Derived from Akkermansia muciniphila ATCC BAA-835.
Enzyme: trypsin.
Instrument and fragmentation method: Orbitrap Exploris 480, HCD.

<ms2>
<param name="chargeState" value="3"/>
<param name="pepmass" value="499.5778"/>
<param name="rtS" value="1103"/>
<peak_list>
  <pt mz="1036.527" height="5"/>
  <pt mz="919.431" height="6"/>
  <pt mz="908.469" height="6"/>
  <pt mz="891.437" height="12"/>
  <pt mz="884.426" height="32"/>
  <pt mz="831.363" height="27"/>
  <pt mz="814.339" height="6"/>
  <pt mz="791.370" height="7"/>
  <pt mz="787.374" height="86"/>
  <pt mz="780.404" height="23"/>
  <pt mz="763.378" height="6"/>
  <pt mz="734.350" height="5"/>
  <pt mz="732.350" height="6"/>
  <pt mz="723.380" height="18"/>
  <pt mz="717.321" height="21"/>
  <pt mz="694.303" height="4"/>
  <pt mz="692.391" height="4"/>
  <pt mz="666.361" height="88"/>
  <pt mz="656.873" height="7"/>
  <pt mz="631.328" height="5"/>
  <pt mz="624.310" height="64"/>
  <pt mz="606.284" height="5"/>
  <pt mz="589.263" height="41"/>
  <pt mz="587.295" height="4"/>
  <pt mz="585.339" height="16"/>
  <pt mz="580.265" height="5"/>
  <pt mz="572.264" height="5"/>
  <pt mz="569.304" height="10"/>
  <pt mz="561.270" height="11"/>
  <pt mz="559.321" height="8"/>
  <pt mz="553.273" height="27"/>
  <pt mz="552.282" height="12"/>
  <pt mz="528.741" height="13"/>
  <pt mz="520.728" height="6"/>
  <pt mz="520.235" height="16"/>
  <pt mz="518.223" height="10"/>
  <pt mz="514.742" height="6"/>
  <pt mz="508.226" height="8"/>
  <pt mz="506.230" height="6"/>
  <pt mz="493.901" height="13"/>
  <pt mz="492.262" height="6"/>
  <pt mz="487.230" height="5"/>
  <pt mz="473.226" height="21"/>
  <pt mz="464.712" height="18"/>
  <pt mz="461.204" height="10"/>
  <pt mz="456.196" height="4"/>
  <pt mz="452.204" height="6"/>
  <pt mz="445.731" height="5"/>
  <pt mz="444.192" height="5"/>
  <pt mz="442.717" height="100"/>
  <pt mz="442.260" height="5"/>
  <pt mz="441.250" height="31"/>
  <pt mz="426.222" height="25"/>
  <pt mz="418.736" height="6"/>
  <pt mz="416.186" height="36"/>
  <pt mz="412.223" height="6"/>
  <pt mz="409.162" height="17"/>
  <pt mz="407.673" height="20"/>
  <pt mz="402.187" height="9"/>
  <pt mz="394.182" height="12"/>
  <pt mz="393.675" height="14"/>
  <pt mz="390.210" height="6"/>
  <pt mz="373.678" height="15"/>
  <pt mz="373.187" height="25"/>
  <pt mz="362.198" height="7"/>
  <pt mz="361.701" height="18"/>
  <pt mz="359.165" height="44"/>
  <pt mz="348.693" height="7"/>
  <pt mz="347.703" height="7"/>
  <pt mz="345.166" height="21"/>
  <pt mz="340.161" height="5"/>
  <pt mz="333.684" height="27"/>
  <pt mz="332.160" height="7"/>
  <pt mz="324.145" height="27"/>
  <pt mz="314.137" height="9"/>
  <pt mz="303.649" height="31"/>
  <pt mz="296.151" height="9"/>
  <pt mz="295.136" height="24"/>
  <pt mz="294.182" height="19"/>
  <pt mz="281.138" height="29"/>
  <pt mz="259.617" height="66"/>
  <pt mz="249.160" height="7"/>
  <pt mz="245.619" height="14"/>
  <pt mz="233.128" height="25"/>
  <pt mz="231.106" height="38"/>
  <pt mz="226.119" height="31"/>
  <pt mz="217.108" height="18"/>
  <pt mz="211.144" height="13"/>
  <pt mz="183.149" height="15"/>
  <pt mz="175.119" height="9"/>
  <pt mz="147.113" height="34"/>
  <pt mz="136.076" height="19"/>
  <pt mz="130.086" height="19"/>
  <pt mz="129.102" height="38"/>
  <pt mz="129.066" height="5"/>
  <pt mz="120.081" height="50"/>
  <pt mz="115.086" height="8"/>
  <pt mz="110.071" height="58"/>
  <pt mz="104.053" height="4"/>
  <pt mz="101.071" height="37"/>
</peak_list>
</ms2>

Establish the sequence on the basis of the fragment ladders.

The neutral mass is 1495.712 Da for the 3+ precursor at m/z 499.5778.

y series, C-terminal end first, starting from the mass of water plus a proton (19.018):
y1 147.113: +128.095 = K
y2 294.182: +147.069 = F
y3 441.250: +147.068 = F
y4 569.304: +128.054 = Q
y5 666.361: +97.057 = P
y6 780.404: +114.043 = N
y7 908.469: +128.065 = Q
y 1036.527: +128.058 = possibly Q, or A + G
Delta (MH+ - last y): 460.19 = a gap of unknown composition

b series, N-terminal end first, starting from the mass of a proton (1.007):
b2 324.145: +323.138 = possibly H + W
b3 461.204: +137.059 = H
b4 518.223: +57.019 = G
b5 589.263: +71.040 = A
b6 717.321: +128.058 = Q
b7 831.363: +114.042 = N

Reading, N- to C-terminus: (323.138 Da)HGAQNPQFFK (unresolved stretches are given as masses).

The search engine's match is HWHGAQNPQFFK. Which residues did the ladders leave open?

- HW: calculated 323.138, observed 323.138
Its calculated mass is 1495.711 Da, and the precursor gives 1495.712.

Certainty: near certain
Identified fragments: 147.11: y1 +K; 294.18: y2 +F; 441.25: y3 +F; 569.30: y4 +Q; 666.36: y5 +P; 333.68: y5^2; 780.40: y6 +N; 908.47: y7 +Q; 1036.53: y9 +GA; 587.30: y10^2 +H; 324.15: b2 +HW; 461.20: b3 +H; 231.11: b3^2; 518.22: b4 +G; 259.62: b4^2; 589.26: b5 +A; 295.14: b5^2; 717.32: b6 +Q; 359.17: b6^2; 831.36: b7 +N; 416.19: b7^2; 464.71: b8^2 +P; 528.74: b9^2 +Q; 129.10: y1-18; 130.09: y1-17; 552.28: y4-17; 763.38: y6-17; 891.44: y7-17; 814.34: b7-17; 407.67: b7-17^2; 456.20: b8-17^2; 296.15: a2; 561.27: a5; 493.90: parent-17^3; 129.07: int GA; 226.12: int PQ; 340.16: int QNP; 373.19: int PQF; 394.18: int HGAQ; 452.20: int WHGA; 487.23: int NPQF; 101.07: imm. Q; 110.07: imm. H; 120.08: imm. F
Apparently also in the isolation window: LPYAYNTR, 2+, precursor 499.26. Ions: 175.12: y1; 211.14: b2; 390.21: y3; 553.27: y4; 624.31: y5; 787.37: y6; 884.43: y7